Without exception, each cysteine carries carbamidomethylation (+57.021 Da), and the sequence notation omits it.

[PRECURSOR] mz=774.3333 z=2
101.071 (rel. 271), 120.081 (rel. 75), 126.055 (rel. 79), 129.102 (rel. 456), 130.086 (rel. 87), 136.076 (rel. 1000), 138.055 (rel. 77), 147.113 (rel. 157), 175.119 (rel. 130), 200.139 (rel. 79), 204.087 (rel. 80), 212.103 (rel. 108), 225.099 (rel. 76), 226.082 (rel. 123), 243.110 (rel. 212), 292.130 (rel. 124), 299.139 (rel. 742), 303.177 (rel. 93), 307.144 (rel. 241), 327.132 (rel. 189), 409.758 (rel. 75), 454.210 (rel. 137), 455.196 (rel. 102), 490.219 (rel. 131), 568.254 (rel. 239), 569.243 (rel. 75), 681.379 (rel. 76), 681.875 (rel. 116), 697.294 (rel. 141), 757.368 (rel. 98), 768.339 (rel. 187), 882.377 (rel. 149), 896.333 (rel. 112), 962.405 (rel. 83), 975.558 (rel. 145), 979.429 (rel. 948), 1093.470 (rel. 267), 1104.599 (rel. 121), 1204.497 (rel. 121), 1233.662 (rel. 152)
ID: YYQNPNAENFCK (prob. 99%)
Mods: only the fixed ones
Calculated mass: 1546.6511 Da
Explained intensity: 79%
Protein: RRM domain-containing protein (DPMN_017848, A0A9D4S7U8)
Precursor neutral mass: 1546.652 Da
Cleavage: one end was not made by the enzyme
What each peak is:
101.071 (rel. 271) immonium Q, 120.081 (rel. 75) immonium F, 126.055 (rel. 79) unassigned, 129.102 (rel. 456) y1-H2O, 130.086 (rel. 87) y1-NH3, 136.076 (rel. 1000) immonium Y, 138.055 (rel. 77) unassigned, 147.113 (rel. 157) y1, 175.119 (rel. 130) unassigned, 200.139 (rel. 79) unassigned, 204.087 (rel. 80) unassigned, 212.103 (rel. 108) int(NP), 225.099 (rel. 76) unassigned, 226.082 (rel. 123) unassigned, 243.110 (rel. 212) int(QN), 292.130 (rel. 124) int(YQ), 299.139 (rel. 742) a2, 303.177 (rel. 93) unassigned, 307.144 (rel. 241) y2, 327.132 (rel. 189) b2, 409.758 (rel. 75) unassigned, 454.210 (rel. 137) y3, 455.196 (rel. 102) b3, 490.219 (rel. 131) y8(2+), 568.254 (rel. 239) y4, 569.243 (rel. 75) b4, 681.379 (rel. 76) unassigned, 681.875 (rel. 116) unassigned, 697.294 (rel. 141) y5, 757.368 (rel. 98) unassigned, 768.339 (rel. 187) y6, 882.377 (rel. 149) y7, 896.333 (rel. 112) unassigned, 962.405 (rel. 83) b8-H2O, 975.558 (rel. 145) unassigned, 979.429 (rel. 948) y8, 1093.470 (rel. 267) y9, 1104.599 (rel. 121) unassigned, 1204.497 (rel. 121) y10-NH3, 1233.662 (rel. 152) unassigned

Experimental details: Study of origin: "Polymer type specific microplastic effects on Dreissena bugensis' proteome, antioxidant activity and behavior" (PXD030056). The sample was prepared from Dreissena rostriformis bugensis. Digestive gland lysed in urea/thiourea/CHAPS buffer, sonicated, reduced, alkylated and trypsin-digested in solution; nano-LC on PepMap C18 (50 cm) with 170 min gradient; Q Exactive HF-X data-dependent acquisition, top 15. Sample conditions: material: digestive gland. Digestion enzyme: trypsin. Instrument of acquisition: Q Exactive HF-X.